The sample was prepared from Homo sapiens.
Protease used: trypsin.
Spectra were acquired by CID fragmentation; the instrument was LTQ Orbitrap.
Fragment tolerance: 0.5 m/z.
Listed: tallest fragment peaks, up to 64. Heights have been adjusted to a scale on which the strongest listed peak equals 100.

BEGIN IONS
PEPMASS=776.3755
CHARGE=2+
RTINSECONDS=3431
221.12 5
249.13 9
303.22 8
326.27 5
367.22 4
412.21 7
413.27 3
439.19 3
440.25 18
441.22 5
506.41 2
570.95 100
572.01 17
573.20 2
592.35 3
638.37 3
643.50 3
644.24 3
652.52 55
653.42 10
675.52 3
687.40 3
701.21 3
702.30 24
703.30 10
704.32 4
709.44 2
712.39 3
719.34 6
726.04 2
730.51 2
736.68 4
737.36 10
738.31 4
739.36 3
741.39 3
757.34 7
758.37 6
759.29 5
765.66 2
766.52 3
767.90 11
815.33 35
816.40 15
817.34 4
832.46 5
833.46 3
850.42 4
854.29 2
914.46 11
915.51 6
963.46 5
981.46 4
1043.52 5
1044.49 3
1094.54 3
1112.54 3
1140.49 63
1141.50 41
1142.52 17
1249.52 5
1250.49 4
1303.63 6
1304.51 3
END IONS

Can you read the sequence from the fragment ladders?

Precursor m/z = 776.3755, charge = 2+, neutral mass = 1550.736 Da.

Starting from water plus a proton (19.018), the y series reads from the C-terminus:
y2 303.22: +284.20 = a gap that may be F + H, or H + M(+15.99), or K/Q + R (this step gives no order)
y3 440.25: +137.03 = H
y5 702.30: +262.05 = a gap that may be D + F, or D + M(+15.99), or M + M, or V + Y (this step gives no order)
y6 815.33: +113.03 = L/I
y7 914.46: +99.13 = V
y8 1043.52: +129.06 = E
y9 1140.49: +96.97 = P
y10 1303.63: +163.14 = Y
MH+ - last y ion: 248.11 = a gap that may be F + T, or M(+15.99) + T (this step gives no order)

b ladder from the N-terminus, baseline proton = 1.007:
b2 249.13: +248.12 = a gap that may be F + T, or M(+15.99) + T (this step gives no order)
b3 412.21: +163.08 = Y
b5 638.37: +226.16 = a gap that may be E + P, or L/I + L/I (this step gives no order)
b6 737.36: +98.99 = V
b7 850.42: +113.06 = L/I
b8 981.46: +131.04 = M
b9 1112.54: +131.08 = M
b10 1249.52: +136.98 = H
Going from the last b ion to the whole peptide (MH+ minus water): 284.21 = a gap that may be F + H, or H + M(+15.99), or K/Q + R (this step gives no order)

What the steps support is [gap 248.12]YPEVLMMH[gap 284.20]; they leave the rest open. Mass does not tell L from I, so L stands for either.

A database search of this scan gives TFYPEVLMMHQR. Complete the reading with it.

- TF: calculated 248.116, observed 248.12
- QR: calculated 284.160, observed 284.20
Whole peptide: calculated 1550.737 Da, measured 1550.736.

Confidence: 99%
Fragment annotation:
303.22 y2
440.25 y3
702.30 y5
815.33 y6
914.46 y7
1043.52 y8
1140.49 y9
570.95 y9(2+)
1303.63 y10
652.52 y10(2+)
726.04 y11(2+)
249.13 b2
412.21 b3
638.37 b5
737.36 b6
850.42 b7
981.46 b8
1112.54 b9
1249.52 b10
719.34 b6-H2O
832.46 b7-H2O
963.46 b8-H2O
1094.54 b9-H2O
221.12 a2
413.27 b3+i
441.22 y3+i
703.30 y5+i
738.31 b6+i
816.40 y6+i
833.46 b7-H2O+i
915.51 y7+i
1044.49 y8+i
1141.50 y9+i
1250.49 b10+i
1304.51 y10+i